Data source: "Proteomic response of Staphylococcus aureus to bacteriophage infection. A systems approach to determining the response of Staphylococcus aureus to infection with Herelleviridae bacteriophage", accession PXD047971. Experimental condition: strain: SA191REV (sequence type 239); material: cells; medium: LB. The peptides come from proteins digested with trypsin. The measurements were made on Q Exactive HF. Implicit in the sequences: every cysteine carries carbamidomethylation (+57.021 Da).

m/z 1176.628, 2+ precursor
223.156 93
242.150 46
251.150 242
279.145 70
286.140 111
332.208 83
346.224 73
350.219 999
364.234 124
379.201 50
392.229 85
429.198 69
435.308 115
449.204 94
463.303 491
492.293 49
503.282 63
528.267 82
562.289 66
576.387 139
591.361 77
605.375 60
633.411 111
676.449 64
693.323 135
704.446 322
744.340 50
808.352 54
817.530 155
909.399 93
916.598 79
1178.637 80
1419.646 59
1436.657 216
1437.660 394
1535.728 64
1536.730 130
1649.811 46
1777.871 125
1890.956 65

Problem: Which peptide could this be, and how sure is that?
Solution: VIHLIGAIVPTTEVTDNAEMTK
Chance of being right: 99%

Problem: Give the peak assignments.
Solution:
350.219	b3
463.303	b4
704.446	b7
251.150	internal-IH
1436.657	y13
817.530	b8
576.387	b5
693.323	y6
364.234	internal-IHL
435.308	a4
633.411	b6
223.156	internal-IH-CO
909.399	y8
332.208	b3-H2O
528.267	internal-PTTEV
916.598	b9
429.198	internal-PTTE
676.449	a7
1535.728	y14
808.352	y7
379.201	y3
242.150	internal-IGA

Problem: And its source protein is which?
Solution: D-alanine--D-alanyl carrier protein ligase (dltA, P0C397), residues 420 to 441 (not unique: other genes encoding it, 1).

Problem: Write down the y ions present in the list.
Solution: y3, y6, y7, y8, y13 and y14.

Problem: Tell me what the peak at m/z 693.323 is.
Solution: It is y6 at m/z 693.323: the last 6 residues (NAEMTK), charge 1+.

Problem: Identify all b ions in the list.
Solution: b3, b4, b5, b6, b7, b8 and b9.